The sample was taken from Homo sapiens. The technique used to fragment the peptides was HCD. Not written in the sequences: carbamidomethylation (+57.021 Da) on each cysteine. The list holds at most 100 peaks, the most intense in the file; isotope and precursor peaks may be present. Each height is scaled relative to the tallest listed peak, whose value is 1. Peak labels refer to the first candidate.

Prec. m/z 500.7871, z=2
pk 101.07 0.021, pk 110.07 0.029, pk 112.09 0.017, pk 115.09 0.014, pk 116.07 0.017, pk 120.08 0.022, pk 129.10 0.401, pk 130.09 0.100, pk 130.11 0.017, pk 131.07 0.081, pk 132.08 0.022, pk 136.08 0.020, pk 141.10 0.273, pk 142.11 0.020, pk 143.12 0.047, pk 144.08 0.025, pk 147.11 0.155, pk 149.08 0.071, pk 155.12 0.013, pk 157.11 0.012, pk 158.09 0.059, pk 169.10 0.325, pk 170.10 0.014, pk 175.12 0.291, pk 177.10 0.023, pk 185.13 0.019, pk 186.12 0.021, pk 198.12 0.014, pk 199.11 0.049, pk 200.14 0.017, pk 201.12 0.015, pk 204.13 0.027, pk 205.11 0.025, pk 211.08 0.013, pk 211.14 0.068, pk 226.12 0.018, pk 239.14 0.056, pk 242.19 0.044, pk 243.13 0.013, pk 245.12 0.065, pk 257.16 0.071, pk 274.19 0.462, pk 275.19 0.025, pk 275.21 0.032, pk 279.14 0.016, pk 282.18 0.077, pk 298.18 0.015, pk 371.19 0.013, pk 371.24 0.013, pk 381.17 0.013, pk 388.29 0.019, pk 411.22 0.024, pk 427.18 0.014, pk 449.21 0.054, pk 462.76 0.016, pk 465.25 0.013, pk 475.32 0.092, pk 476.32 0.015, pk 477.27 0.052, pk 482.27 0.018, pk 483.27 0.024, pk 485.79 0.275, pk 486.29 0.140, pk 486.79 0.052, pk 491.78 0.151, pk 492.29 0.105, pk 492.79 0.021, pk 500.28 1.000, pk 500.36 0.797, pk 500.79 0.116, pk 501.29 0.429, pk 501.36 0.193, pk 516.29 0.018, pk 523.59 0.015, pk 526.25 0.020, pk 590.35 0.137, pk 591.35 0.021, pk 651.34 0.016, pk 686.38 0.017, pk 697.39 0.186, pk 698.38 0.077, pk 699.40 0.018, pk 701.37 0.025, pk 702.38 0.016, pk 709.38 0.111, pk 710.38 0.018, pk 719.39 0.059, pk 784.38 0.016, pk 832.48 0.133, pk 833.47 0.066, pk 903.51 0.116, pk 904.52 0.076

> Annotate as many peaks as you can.
147.11 (y1 +K), 388.29 (y3 +LK), 475.32 (y4 +S), 590.35 (y5 +N(deam)), 719.39 (y6 +E), 832.48 (y7 +L), 903.51 (y8 +A), 169.10 (b2 +PA), 282.18 (b3 +L), 411.22 (b4 +E), 526.25 (b5 +N(deam)), 129.10 (y1-H2O), 130.09 (y1-NH3), 701.37 (y6-H2O), 141.10 (a2), 491.78 (p-H2O++), 500.79 (p++), 130.11 (y1-H2O isotope), 142.11 (a2 isotope), 170.10 (b2 isotope), 476.32 (y4 isotope), 492.29 (p-H2O++ isotope), 492.79 (p-H2O++ 2nd isotope), 591.35 (y5 isotope), 702.38 (y6-H2O isotope), 904.52 (y8 isotope)

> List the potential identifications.
PALEN(deam)SLKK - confident, 99%

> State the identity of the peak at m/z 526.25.
What appears at m/z 526.25 is b5, namely the first 5 residues (PALEN), charge 1+.

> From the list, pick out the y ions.
y1, y3, y4, y5, y6, y7 and y8.

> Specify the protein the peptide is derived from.
Aldo-keto reductase family 1 member C3 (AKR1C3, P42330), residues 97 to 105.